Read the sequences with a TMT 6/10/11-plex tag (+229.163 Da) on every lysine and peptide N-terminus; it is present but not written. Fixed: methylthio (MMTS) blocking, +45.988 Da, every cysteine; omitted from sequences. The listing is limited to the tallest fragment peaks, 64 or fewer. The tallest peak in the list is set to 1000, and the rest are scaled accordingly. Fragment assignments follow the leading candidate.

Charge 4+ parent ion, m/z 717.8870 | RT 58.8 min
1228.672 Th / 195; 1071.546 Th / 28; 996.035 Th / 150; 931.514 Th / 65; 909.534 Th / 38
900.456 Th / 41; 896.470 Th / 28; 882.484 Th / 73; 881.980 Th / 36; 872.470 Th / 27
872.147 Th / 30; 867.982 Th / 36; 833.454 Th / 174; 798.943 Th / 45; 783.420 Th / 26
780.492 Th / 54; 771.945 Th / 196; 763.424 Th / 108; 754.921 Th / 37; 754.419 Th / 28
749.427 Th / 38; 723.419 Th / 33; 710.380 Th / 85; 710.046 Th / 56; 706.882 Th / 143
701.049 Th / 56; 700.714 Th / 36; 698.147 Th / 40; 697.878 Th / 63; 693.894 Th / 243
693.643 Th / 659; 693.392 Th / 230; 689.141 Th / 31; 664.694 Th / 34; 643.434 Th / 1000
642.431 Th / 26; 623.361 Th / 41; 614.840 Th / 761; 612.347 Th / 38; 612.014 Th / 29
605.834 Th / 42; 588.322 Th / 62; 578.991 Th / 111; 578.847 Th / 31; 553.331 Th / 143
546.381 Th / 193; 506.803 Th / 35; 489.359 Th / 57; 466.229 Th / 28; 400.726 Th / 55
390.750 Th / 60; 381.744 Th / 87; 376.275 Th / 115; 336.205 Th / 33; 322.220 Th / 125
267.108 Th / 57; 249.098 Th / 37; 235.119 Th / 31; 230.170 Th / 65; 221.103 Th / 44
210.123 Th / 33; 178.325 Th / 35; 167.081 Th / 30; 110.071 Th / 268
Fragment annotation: y1 +K at 376.275, y2 +L at 489.359, y3 +G at 546.381, y4 +P at 643.434, y4(2+) at 322.220, y5 +H at 780.492, y5(2+) at 390.750, y6 +E at 909.534, y8(2+) +PV at 553.331, b4(2+) at 336.205, b5(2+) +E at 400.726, b7(2+) +VL at 506.803, b9 +TD at 1228.672, b9(2+) at 614.840, b11(2+) +PS at 706.882, b12(2+) +L at 763.424, b13(2+) +A at 798.943, y10-H3PO4(2+) at 623.361, y12-H3PO4(2+) at 723.419, y13-H3PO4(2+) at 771.945, b5-NH3 at 783.420, b6-NH3 at 882.484, b9-H2O(2+) at 605.834, b11-H2O(2+) at 697.878, b12-H2O(2+) at 754.419, b14-H3PO4(2+) at 833.454, b15-H3PO4(2+) at 881.980, b16-H3PO4(2+) at 931.514, b17-H3PO4(2+) at 996.035, parent-H3PO4(4+) at 693.392, int. HP at 235.119, int. EH-H2O at 249.098, int. EH at 267.108, immonium H at 110.071, tag ion at 230.170, parent-H3PO4(4+) isotope at 693.643, parent-H3PO4(4+) 2nd isotope at 693.894, b12-H2O(2+) isotope at 754.921
ID: LGRDEVLTDPSLAS[+79.9663]PVEHPGLK 99%
Modifications: phosphorylation on S14
Chemical formula: C118[13C]8H209N30[15N]2O41P
Calculated mass: 2867.5200 Da
Mass error: -0.4 ppm
Backbone bonds with an ion: 14 of 21
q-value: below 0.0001
Species: Mus musculus
Observed mass: 2867.519 Da
Order not shown by the fragments: L1-D4, V6-L7, T8-D9, P10-S11, P15-V16

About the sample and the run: The sample analysed here came from Mus musculus. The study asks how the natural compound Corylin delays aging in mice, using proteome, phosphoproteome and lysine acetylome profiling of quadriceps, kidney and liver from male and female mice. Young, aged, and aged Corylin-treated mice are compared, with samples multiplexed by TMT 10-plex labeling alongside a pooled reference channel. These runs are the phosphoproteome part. Sample details: strain: C57BL/6J; material: quadriceps muscle; extract: TiO2 phosphopeptide enrichment (acetyl-lysine flow-through); sex: female; mixed groups: young, aged, aged + Corylin, pooled reference. The protease here was trypsin. The mass spectrometer was Orbitrap Fusion Lumos.